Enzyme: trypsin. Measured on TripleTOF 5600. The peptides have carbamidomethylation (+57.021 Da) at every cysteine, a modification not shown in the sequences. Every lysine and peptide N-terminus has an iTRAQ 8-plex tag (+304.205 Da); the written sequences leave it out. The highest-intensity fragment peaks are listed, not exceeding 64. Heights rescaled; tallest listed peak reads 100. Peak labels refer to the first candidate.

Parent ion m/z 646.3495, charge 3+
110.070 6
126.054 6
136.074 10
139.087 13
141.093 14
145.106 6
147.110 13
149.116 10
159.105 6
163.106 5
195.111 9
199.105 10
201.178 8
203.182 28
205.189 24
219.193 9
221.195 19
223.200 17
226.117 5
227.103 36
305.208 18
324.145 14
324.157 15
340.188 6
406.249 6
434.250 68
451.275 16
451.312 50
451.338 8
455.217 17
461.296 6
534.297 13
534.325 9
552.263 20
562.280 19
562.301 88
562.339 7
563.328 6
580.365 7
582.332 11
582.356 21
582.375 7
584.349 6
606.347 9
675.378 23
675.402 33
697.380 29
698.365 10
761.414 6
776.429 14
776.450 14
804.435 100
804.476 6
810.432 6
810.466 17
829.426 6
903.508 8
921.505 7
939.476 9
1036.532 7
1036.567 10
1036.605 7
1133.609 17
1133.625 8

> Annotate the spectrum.
y1+ +K	451.31
y2+ +M	582.36
y3+ +D	697.38
y4+ +I	810.47
y6+ +PE	1036.57
y7+ +P	1133.63
b1+ +E	434.25
b2+ +Q	562.30
b3+ +L	675.40
b4+ +E	804.44
y3-H2O++	340.19
y5-H2O+	921.51
a2+	534.33
internal EPP	324.16
internal PPEID	552.26

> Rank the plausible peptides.
EQLEPPEIDMK
Probability: 0.99

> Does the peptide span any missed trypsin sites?
Missed sites: 0.